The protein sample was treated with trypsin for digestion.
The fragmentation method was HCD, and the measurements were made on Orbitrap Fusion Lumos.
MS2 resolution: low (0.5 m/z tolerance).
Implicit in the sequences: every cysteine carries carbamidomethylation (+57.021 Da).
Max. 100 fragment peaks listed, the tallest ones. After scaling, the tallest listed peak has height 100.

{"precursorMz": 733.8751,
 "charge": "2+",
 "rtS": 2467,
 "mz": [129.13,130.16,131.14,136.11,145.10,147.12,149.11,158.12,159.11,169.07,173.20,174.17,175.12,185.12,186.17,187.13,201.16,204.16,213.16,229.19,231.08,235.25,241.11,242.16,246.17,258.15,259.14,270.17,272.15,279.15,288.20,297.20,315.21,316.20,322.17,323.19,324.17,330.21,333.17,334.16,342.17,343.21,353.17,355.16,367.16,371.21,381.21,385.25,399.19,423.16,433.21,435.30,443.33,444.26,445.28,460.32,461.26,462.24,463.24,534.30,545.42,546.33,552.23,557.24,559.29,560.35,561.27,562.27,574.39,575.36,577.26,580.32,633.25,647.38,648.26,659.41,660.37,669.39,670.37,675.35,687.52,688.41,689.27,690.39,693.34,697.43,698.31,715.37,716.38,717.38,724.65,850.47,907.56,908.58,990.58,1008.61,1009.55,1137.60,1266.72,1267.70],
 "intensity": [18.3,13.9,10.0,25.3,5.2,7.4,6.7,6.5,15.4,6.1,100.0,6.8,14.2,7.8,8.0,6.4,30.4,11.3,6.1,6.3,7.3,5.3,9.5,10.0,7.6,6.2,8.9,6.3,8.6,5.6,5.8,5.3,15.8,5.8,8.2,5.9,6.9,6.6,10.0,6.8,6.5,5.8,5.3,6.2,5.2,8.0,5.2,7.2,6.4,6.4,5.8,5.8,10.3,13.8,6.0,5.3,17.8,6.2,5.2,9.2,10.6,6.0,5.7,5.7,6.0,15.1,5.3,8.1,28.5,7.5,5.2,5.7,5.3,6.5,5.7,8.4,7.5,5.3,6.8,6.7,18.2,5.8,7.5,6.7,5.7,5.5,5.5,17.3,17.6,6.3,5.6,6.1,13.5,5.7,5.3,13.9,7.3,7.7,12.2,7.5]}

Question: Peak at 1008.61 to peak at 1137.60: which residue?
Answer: Subtraction gives 128.99, which matches the residue mass of glutamate (E) (129.04).

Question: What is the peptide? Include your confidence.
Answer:
1. TVEETGYILQEGK [99%]

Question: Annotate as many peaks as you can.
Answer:
129.13 → y1-H2O
136.11 → Imm-Y
147.12 → y1
173.20 → a2
186.17 → y2-H2O
201.16 → b2
204.16 → y2
315.21 → y3-H2O
330.21 → b3
333.17 → y3
443.33 → y4-H2O
444.26 → y4-NH3
461.26 → y4
462.24 → y4 13C
560.35 → b5
561.27 → b5 13C
574.39 → y5
575.36 → y5 13C
669.39 → y6-H2O
687.52 → y6
688.41 → y6 13C
850.47 → y7
907.56 → y8
908.58 → y8 13C
990.58 → y9-H2O
1008.61 → y9
1009.55 → y9 13C
1137.60 → y10
1266.72 → y11
1267.70 → y11 13C

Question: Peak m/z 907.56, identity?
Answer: Identity of m/z 907.56: y8 - the last 8 residues (GYILQEGK), charge 1+.

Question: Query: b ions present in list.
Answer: b2, b3 and b5.